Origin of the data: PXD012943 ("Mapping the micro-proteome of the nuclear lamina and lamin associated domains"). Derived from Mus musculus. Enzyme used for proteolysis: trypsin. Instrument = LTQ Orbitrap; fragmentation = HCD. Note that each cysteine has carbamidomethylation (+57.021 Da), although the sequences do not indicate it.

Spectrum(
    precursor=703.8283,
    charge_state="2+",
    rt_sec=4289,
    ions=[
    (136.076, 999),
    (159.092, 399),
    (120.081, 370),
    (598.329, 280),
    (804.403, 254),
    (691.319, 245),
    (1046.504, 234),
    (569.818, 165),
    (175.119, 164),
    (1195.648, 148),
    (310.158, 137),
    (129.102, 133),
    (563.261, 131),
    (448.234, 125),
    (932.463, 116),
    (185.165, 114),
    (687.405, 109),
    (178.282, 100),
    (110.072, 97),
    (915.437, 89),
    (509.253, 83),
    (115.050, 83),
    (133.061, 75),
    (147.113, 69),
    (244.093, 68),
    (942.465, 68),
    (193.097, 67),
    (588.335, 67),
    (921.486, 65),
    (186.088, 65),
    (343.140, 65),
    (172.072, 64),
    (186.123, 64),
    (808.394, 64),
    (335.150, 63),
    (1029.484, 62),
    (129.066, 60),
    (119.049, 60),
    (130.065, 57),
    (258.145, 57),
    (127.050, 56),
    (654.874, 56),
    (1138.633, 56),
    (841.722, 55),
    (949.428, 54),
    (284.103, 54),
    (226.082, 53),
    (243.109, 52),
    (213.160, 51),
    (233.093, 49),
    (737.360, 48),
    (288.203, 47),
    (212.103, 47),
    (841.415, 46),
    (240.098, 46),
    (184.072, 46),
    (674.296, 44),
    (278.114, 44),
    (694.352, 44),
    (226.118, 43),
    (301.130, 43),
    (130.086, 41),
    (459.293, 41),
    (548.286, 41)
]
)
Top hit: SSWNQLQDLCR - 0.99
PTMs: only the fixed ones | Molecular formula: C58H91N19O20S | Theoretical neutral mass: 1405.6408 Da | Precursor error: +0.9 ppm | Intensity explained: 29% | Cleavages seen: 8 of 10 | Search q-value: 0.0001 | Protein: Histone-lysine N-methyltransferase SUV39H1 (Suv39h1, O54864)
Labelled peaks: 175.12 (y1) | 335.15 (y2) | 448.23 (y3) | 563.26 (y4) | 691.32 (y5) | 804.40 (y6) | 932.46 (y7) | 1046.50 (y8) | 674.30 (y5-17) | 915.44 (y7-17) | 1029.48 (y8-17) | 343.14 (b3-18) | 159.09 (W immonium)